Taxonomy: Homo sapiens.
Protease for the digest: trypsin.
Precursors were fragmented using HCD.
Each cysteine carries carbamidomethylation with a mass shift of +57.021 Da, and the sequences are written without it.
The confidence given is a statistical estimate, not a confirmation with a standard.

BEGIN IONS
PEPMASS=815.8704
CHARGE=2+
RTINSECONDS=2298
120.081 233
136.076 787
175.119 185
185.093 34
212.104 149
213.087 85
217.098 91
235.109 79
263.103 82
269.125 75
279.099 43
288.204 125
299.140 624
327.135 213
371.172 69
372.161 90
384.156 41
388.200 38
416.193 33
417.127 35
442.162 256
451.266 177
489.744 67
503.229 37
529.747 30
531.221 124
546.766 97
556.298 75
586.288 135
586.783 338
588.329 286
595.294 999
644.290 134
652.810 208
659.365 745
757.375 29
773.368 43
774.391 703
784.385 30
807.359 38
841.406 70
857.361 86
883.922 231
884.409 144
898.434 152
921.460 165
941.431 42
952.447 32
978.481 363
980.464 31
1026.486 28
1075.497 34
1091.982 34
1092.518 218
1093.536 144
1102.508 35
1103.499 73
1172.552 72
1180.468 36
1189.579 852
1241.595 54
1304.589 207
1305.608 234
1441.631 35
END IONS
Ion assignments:
y1 +R: 175.119
y2 +L: 288.204
y3 +Y: 451.266
y4 +H: 588.329
y5 +A: 659.365
y6 +N[Deamidated]: 774.391
y7 +F: 921.460
y8 +G: 978.481
y8(2+): 489.744
y9 +N: 1092.518
y9(2+): 546.766
y10 +P: 1189.579
y10(2+): 595.294
y11(2+) +D: 652.810
b2 +YY: 327.135
b3 +D: 442.162
b10: 1180.468
y9-NH3: 1075.497
y10-NH3: 1172.552
y10-NH3(2+): 586.783
y11-NH3(2+): 644.290
a2: 299.140
precursor-NH3(2+): 807.359
internal DP-CO: 185.093
internal PN: 212.104
internal DP: 213.087
internal FN[Deamidated]-CO: 235.109
internal FN[Deamidated]: 263.103
internal PNG: 269.125
internal YD: 279.099
internal PNGF: 416.193
internal PNGFN[Deamidated]: 531.221
immonium F: 120.081
immonium Y: 136.076
Best candidate: YYDPNGFN[Deamidated]AHYLR (confidence 0.99)
PTMs: deamidation on N8
Elemental formula: C76H99N19O22
Precursor error: +3.1 ppm
Intensity explained: 78%
Bond coverage: 11 of 12
Protein: Galactosylceramide sulfotransferase (GAL3ST1, Q99999)
Species: Homo sapiens
Precursor neutral mass: 1629.726 Da
Residues whose order the peaks leave open: none